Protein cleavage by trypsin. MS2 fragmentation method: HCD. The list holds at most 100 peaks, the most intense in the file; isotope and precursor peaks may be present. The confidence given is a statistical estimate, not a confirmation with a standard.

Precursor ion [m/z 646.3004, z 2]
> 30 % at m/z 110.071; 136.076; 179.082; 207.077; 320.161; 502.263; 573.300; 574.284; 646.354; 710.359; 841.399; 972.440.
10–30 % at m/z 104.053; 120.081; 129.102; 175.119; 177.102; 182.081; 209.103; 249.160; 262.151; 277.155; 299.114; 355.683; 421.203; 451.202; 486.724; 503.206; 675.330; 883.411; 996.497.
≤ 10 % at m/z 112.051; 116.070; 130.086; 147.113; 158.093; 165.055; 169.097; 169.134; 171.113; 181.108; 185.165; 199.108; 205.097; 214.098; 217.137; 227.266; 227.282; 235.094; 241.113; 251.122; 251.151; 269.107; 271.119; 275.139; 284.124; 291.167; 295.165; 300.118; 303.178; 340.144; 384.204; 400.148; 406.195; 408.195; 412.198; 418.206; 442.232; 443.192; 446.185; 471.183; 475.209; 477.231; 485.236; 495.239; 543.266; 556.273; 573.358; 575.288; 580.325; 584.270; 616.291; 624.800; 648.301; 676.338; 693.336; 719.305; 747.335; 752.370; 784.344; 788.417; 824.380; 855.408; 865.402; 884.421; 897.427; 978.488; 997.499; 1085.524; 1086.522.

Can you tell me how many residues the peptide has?
10 residues.

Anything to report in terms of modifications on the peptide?
Yes, namely carbamylation on the N-terminus.

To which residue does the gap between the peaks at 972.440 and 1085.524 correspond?
Taking the difference yields 113.084, in agreement with leucine or isoleucine (L/I), residue mass 113.084.

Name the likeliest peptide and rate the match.
(+43.01)-YIMMHAPTER (90%)

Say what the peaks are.
  104.053 immonium M
  110.071 immonium H
  136.076 immonium Y
  158.093 y1-NH3
  169.097 int(AP)
  171.113 int(PT-CO)
  175.119 y1
  179.082 a1
  181.108 int(HA-CO)
  199.108 int(PT)
  207.077 b1
  209.103 int(HA)
  241.113 int(MH-CO)
  269.107 int(MH)
  320.161 b2
  340.144 int(MHA)
  355.683 y6 2+
  400.148 int(MMH)
  412.198 y7-H2O 2+
  421.203 y7 2+
  451.202 b3
  471.183 int(MMHA)
  485.236 y4-NH3
  486.724 y8 2+
  502.263 y4
  543.266 y9 2+
  556.273 y5-NH3
  573.300 y5
  693.336 y6-NH3
  710.359 y6
  719.305 b5
  824.380 y7-NH3
  841.399 y7
  972.440 y8
  1085.524 y9
  1086.522 y9 isotope

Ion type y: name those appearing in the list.
y1, y4, y5, y6, y7, y8 and y9.

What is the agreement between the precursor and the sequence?
The calculated m/z is 646.2997, so the error is +1.0 ppm.

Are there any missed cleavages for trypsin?
Missed sites: 0.